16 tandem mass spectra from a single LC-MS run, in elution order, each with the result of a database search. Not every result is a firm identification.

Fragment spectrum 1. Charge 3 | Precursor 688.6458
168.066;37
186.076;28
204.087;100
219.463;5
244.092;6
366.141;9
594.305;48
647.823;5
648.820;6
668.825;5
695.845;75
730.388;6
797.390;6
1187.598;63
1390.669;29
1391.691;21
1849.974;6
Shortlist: no reliable match

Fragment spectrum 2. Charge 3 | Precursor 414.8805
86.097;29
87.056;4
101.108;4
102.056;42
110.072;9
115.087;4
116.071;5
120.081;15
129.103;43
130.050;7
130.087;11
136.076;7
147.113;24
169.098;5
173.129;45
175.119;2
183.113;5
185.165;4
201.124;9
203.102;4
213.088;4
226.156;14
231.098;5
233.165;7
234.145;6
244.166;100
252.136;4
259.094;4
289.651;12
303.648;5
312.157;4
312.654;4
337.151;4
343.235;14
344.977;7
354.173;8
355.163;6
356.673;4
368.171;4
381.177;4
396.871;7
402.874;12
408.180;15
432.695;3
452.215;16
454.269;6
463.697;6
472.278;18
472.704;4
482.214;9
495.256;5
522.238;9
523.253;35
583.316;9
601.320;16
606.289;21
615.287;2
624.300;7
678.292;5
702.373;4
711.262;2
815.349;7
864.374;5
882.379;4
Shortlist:
1. EDKPATEEVPK [very high]
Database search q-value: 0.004
From protein: Tr-type G domain-containing protein (NEZAVI_LOCUS9804, A0A9P0HEW7)
Position in protein: 524-534
Peak labels:
- K immonium, 101.11
- a1, 102.06
- y1-H2O, 129.10
- y1-NH3, 130.09
- y1, 147.11
- int PA, 169.10
- int TE-CO, 203.10
- int TE-H2O, 213.09
- y2-H2O, 226.16
- int TE, 231.10
- y2, 244.17
- int EE, 259.09
- b6-H2O^2, 312.65
- y3, 343.24
- b3-H2O, 355.16
- b4-H2O, 452.22
- y4-H2O, 454.27
- y4, 472.28
- b5-H2O, 523.25
- y5-H2O, 583.32
- y5, 601.32
- b6-H2O, 624.30
- y6, 702.37
- b8-H2O, 882.38

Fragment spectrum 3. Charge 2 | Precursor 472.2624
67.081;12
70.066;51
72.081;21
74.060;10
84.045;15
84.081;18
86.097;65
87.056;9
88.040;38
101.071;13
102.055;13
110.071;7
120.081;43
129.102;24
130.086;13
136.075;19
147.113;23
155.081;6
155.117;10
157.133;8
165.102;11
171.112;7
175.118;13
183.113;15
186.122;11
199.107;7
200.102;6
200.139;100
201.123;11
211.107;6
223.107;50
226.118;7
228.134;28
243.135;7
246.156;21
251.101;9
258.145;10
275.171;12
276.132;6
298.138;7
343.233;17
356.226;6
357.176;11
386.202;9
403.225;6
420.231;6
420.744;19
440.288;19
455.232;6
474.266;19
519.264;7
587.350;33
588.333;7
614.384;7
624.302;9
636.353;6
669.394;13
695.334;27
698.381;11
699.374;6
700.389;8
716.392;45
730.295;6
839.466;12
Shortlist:
1. NLELAQQK [high]
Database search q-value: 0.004
From protein: SGTA homodimerisation domain-containing protein (NEZAVI_LOCUS4337, A0A9P0EGU6)
Position in protein: 190-197
Peak labels:
- E-H2O immonium, 84.05
- K-NH3 immonium, 84.08
- L/I immonium, 86.10
- a1, 87.06
- Q immonium, 101.07
- E immonium, 102.06
- y1-H2O, 129.10
- y1-NH3, 130.09
- y1, 147.11
- a2, 200.14
- b2-NH3, 211.11
- b2, 228.13
- y2-NH3, 258.15
- y2, 275.17
- b3, 357.18
- y3-NH3, 386.20
- y3, 403.23
- y4, 474.27
- y5, 587.35
- y6-H2O, 698.38
- y6, 716.39

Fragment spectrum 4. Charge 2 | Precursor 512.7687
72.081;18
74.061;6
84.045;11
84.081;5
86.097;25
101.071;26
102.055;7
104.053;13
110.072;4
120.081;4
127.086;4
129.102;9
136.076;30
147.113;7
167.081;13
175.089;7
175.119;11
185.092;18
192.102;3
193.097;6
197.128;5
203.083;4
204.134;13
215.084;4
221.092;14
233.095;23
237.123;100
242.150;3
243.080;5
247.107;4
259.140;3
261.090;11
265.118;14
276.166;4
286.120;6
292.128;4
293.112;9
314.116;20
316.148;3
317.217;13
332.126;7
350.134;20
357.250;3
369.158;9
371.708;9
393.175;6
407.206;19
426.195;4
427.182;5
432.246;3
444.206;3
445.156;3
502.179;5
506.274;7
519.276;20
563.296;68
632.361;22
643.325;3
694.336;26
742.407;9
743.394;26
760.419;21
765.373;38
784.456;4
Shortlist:
1. QTYISDLGK [high]
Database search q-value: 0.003
From protein: Nuclear pore complex protein Nup205 (NEZAVI_LOCUS5634, A0A9P0EHB6)
Position in protein: 1228-1236
Peak labels:
- T immonium, 74.06
- Q-NH3 immonium, 84.05
- K-NH3 immonium, 84.08
- L/I immonium, 86.10
- a1, 101.07
- y1-H2O, 129.10
- Y immonium, 136.08
- y1, 147.11
- y2, 204.13
- int ISD, 316.15
- y3, 317.22
- b3, 393.18
- y4, 432.25
- y5, 519.28
- y6, 632.36
Looks chimeric with: EMAMGVMTR, 2+, precursor 513.23. Ions: y1 175.12, b2 261.09, y2 276.17, b3 332.13, y3 407.21, y4 506.27, y5 563.30, y6 694.34, y7 765.37

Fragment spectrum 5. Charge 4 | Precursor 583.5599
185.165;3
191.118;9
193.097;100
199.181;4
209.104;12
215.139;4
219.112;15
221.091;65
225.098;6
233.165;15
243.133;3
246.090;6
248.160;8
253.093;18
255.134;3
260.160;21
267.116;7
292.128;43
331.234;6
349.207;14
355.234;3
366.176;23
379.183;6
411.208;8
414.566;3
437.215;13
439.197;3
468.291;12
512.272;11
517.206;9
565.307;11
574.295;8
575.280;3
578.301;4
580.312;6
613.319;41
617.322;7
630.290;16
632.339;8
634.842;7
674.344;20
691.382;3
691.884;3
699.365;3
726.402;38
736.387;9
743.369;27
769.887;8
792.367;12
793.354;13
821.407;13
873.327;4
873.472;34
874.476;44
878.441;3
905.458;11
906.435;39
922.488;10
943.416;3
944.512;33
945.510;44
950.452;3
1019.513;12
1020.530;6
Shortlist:
1. AHGIGVHKPEEILEFGQNDLK [high]
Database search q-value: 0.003
From protein: Failed axon connections (NEZAVI_LOCUS5402, A0A9P0EEL5)
Position in protein: 215-235
Peak labels:
- b2, 209.10
- y7^2, 411.21
- b11^2, 578.30
- y10-NH3^2, 580.31
- y5, 617.32
- b12^2, 634.84
- y6, 674.34
- b13^2, 691.38
- b13^2 M+1, 691.88
- y7, 821.41
- y8, 950.45
Looks chimeric with: GYAFITYTTK, 2+, precursor 582.80. Ions: b2 221.09, y2 248.16, b3 292.13, y3 349.21, b4 439.20, y4 512.27, y5 613.32, y6 726.40, y7 873.47

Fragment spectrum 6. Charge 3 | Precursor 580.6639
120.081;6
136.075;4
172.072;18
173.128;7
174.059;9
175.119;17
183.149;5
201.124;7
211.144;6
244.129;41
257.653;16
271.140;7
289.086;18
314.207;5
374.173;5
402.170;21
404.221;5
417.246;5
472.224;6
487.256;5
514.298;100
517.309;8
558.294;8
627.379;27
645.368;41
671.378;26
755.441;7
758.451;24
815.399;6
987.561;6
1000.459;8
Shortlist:
1. APIEFIINSQLPIER [very high]
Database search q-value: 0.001
From protein: Saposin (NEZAVI_LOCUS13786, A0A9P0HP79)
Position in protein: 375-389
Peak labels:
- F immonium, 120.08
- y1, 175.12
- int PI-CO, 183.15
- int PI, 211.14
- y4^2, 257.65
- y3, 417.25
- int PIEF, 487.26
- y4, 514.30
- b5, 558.29
- y5, 627.38
- b6, 671.38
- y6, 755.44

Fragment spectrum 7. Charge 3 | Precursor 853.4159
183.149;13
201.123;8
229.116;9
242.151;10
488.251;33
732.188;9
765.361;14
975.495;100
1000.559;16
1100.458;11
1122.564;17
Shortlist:
1. ESLNSSSITSESTLFPLFQNNSR [low]
Peak labels:
- int SL, 201.12
- y8^2, 488.25
- y6, 765.36
- y8, 975.50
- y9, 1122.56

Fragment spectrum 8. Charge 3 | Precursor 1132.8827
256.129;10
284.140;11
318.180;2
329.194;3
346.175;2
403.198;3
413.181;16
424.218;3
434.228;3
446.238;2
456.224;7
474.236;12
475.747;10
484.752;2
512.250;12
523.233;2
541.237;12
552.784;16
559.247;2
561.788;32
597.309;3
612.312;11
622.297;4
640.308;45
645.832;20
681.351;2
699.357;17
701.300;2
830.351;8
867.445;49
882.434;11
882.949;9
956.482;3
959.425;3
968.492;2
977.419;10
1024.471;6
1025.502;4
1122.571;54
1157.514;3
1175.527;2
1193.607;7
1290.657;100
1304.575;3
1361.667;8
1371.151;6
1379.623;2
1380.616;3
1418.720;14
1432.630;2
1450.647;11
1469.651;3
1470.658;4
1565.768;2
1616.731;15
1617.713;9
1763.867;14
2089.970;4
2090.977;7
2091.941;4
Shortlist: no confident match

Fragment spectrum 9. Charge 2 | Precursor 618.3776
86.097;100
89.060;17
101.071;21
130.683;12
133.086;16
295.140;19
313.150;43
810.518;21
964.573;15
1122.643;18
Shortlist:
1. IRQQRKPGPR [low]
Peak labels:
- L/I immonium, 86.10
- Q immonium, 101.07
- b6, 810.52
- b8, 964.57
- y9, 1122.64

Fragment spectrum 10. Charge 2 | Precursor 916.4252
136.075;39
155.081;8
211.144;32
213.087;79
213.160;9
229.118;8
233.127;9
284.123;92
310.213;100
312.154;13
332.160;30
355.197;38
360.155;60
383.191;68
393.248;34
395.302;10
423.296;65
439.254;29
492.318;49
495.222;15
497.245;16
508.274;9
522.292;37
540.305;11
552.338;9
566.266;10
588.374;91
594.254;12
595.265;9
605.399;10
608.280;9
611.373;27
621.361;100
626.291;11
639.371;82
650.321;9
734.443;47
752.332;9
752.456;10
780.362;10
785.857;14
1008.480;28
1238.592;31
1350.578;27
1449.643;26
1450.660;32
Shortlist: no reliable match

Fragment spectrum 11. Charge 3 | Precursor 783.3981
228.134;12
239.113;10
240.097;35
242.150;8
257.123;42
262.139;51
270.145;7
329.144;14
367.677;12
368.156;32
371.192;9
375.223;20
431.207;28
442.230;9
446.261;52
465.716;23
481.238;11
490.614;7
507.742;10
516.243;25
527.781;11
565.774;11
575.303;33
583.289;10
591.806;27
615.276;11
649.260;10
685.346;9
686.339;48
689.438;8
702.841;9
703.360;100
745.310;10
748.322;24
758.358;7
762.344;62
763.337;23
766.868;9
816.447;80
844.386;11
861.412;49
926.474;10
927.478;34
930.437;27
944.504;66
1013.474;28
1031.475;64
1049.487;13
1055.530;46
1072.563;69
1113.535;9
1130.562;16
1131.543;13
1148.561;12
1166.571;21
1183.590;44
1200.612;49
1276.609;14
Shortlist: no reliable match

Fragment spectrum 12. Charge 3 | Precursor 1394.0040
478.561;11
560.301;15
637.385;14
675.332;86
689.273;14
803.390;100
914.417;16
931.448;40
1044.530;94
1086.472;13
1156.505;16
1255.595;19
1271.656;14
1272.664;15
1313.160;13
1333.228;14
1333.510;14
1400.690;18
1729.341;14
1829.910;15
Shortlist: not identified

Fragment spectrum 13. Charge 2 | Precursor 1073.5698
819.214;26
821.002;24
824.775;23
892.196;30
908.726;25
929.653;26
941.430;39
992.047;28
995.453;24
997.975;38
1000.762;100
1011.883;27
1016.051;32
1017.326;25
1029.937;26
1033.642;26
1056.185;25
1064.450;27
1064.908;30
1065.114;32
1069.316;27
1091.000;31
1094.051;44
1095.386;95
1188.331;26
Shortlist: none found

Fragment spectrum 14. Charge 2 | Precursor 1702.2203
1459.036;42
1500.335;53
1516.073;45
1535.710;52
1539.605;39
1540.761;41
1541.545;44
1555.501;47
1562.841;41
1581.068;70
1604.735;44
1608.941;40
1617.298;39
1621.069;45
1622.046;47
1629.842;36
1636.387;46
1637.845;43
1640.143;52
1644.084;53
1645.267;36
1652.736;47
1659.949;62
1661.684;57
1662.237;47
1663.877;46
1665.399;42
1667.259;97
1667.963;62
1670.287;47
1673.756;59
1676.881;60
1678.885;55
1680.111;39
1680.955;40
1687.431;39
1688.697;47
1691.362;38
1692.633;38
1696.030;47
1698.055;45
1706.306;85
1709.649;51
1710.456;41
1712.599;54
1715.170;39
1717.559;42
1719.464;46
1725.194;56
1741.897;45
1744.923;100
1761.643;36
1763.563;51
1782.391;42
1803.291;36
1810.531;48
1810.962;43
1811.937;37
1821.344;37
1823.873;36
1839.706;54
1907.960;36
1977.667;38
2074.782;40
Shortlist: unidentified

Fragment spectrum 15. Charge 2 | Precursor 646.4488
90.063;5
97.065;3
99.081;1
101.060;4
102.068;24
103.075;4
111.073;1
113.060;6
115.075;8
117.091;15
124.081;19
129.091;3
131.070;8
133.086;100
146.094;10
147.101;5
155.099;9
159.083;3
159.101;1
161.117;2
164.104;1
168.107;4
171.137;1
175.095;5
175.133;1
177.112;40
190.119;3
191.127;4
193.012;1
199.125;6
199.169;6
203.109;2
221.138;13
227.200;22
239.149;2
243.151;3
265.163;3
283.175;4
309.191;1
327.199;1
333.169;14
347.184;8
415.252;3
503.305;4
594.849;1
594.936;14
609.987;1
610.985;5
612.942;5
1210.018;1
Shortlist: not identified

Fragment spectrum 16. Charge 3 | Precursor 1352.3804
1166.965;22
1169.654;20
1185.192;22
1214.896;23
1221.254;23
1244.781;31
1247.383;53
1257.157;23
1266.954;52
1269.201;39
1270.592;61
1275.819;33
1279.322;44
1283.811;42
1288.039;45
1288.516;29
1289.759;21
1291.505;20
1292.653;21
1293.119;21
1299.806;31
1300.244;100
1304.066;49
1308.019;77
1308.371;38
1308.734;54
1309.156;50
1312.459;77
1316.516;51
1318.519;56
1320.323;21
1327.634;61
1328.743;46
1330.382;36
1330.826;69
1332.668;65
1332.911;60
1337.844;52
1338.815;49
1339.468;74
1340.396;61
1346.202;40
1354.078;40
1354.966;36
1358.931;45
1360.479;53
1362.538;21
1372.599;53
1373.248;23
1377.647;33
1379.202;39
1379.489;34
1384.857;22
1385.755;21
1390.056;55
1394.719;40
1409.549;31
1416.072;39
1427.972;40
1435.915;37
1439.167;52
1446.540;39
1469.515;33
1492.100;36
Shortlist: no reliable match

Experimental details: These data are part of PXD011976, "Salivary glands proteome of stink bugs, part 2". The material is from Nezara viridula. Sample details: material: salivary glands; sex and stage: mature female; extract: soluble protein extract, trypsin digest. Digestion was done with trypsin. Instrument of acquisition: Q Exactive Plus.